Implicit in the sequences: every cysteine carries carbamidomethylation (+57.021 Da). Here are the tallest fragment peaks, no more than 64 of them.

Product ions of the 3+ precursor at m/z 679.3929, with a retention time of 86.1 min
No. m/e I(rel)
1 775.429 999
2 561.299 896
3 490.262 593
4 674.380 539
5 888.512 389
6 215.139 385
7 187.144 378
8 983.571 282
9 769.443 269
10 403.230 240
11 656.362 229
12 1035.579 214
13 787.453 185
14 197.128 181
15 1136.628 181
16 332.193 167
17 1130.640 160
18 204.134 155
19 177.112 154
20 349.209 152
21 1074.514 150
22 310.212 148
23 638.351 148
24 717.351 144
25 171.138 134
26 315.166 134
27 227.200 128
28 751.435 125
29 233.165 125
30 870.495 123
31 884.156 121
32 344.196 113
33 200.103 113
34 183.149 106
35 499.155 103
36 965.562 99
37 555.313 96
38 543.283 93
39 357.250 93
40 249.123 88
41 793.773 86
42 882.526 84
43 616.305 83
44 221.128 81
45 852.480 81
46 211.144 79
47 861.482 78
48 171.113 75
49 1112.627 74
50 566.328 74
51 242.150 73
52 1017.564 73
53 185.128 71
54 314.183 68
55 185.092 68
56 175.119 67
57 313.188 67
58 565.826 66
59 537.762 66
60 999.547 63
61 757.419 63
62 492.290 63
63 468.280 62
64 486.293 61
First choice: ITLGTSTLLTFITLASAQGK
Confidence: 0.99
Modifications: none | Precursor error: +0.2 ppm | Share of listed intensity explained: 66% | Bond coverage: 12 of 19 | Measured neutral mass: 2035.157 Da | Order not shown by the fragments: I1-T2, L3-T5, S6-L8, T13-L14, G19-K20
Ions assigned:
171.113  int. LG
185.128  int. LA
187.144  a2
197.128  b2-H2O
200.103  int. AQ
204.134  y2
215.139  b2
221.128  int. TF-CO
249.123  int. TF
310.212  b3-H2O
314.183  y3-H2O
315.166  y3-NH3
332.193  y3
403.230  y4
468.280  b5-H2O
486.293  b5
490.262  y5
543.283  y6-H2O
555.313  b6-H2O
561.299  y6
656.362  b7-H2O
757.419  y8-H2O
769.443  b8-H2O
775.429  y8
787.453  b8
882.526  b9-H2O
888.512  y9
983.571  b10-H2O
1017.564  y10-H2O
1035.579  y10
1130.640  b11-H2O
1136.628  y11

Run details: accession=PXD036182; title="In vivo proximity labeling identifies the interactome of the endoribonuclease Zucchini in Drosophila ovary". The sample is from Drosophila melanogaster. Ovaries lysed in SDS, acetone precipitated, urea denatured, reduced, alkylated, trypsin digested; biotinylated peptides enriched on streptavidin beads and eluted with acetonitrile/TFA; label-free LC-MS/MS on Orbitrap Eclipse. Conditions of this sample: material: ovary; genotype: transgenic Zucchini-TurboID; treatment: bait: Zucchini-TurboID; extract: streptavidin-enriched biotinylated peptides. Enzyme: trypsin. Note that the data were acquired on Orbitrap Eclipse with HCD fragmentation.